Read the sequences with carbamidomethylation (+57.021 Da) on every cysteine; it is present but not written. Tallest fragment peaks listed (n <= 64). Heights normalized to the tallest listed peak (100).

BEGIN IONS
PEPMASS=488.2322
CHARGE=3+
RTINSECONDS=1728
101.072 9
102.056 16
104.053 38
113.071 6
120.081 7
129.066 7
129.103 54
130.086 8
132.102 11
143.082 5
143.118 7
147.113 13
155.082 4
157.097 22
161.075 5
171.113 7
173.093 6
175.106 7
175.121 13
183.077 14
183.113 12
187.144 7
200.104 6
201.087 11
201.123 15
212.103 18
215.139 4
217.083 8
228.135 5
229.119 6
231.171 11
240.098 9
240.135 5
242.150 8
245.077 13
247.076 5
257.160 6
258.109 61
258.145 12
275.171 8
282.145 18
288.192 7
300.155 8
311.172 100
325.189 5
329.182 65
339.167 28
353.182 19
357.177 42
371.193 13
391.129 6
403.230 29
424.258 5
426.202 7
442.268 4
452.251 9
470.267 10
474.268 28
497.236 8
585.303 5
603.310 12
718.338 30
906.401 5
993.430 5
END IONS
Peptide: EVAAVSGMDEAGAQK [confident, 99%]
Modified residues: none; Theoretical neutral mass: 1461.6770 Da; Precursor mass error: -1.5 ppm; Bond coverage: 11 of 14; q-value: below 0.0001; Taxon: Paracoccus denitrificans; Observed mass: 1461.675 Da; Order taken from the database: E1-V2, G7-M8, G12-A13
Annotated peaks:
mz,ion
101.072,imm(Q)
102.056,a1
104.053,imm(M)
129.103,y1-H2O
130.086,y1-NH3
147.113,y1
200.104,int(AGA)
201.123,a2
229.119,b2
240.098,int(EAG-H2O)
242.150,int(VAA)
257.160,y2-H2O
258.109,int(EAG)
258.145,y2-NH3
275.171,y2
282.145,b3-H2O
300.155,b3
329.182,y3-NH3
353.182,b4-H2O
371.193,b4
391.129,int(SGMD)
403.230,y4
452.251,b5-H2O
474.268,y5
585.303,y6-H2O
603.310,y6
718.338,y7
906.401,y9
993.430,y10

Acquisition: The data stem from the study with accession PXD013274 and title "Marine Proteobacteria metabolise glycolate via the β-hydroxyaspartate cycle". The sample was obtained from Paracoccus denitrificans PD1222. Sample details: strain: PD1222; material: cells; time: mid-exponential phase; extract: SDS lysate, tryptic peptides (SP3). Protease: trypsin. Mass spectrometer used: Q Exactive.